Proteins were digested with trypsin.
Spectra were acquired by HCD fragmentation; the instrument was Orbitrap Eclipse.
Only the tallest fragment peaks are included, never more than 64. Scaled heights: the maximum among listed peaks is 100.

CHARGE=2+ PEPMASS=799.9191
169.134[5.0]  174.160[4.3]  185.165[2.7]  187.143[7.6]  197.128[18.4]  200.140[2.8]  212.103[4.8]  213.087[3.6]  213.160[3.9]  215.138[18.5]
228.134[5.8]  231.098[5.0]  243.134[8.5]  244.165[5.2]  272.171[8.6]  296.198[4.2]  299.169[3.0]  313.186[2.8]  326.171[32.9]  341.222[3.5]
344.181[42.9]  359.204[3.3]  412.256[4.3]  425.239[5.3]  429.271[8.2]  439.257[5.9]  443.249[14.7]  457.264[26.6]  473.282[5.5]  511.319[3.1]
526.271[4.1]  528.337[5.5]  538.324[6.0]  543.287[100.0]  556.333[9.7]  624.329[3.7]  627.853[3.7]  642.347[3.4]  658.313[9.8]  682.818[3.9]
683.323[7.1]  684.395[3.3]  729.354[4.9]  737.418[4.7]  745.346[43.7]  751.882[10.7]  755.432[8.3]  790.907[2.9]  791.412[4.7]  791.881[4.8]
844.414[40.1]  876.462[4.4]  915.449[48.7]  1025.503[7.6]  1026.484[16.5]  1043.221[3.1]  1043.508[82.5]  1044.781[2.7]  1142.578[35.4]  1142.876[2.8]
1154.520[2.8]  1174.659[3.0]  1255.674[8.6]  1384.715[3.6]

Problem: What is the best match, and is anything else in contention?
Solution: LTELVQAVSDPSSPR (near certain)

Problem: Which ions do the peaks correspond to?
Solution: LV-CO internal at 185.165; a(2) at 187.143; b(2)-H2O at 197.128; VQ-CO internal at 200.140; DP internal at 213.087; LV internal at 213.160; b(2) at 215.138; VQ internal at 228.134; TE internal at 231.098; EL internal at 243.134; y(2) at 272.171; VQA internal at 299.169; b(3)-H2O at 326.171; b(3) at 344.181; y(3) at 359.204; LVQA internal at 412.256; a(4) at 429.271; b(4)-H2O at 439.257; TELV internal at 443.249; b(4) at 457.264; a(5) at 528.337; b(5)-H2O at 538.324; y(5) at 543.287; b(5) at 556.333; y(6) at 658.313; b(6) at 684.395; b(7)-H2O at 737.418; y(7) at 745.346; b(7) at 755.432; precursor-NH3++ at 791.412; y(8) at 844.414; y(9) at 915.449; y(10)-H2O at 1025.503; y(10)-NH3 at 1026.484; y(10) at 1043.508; y(11) at 1142.578; y(13) at 1384.715

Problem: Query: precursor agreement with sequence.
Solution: The deviation from the calculated m/z of 799.9229 is -4.7 ppm.

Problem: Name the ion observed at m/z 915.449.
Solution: Peak at m/z 915.449, assigned y(9): the last 9 residues (AVSDPSSPR), charge 1+.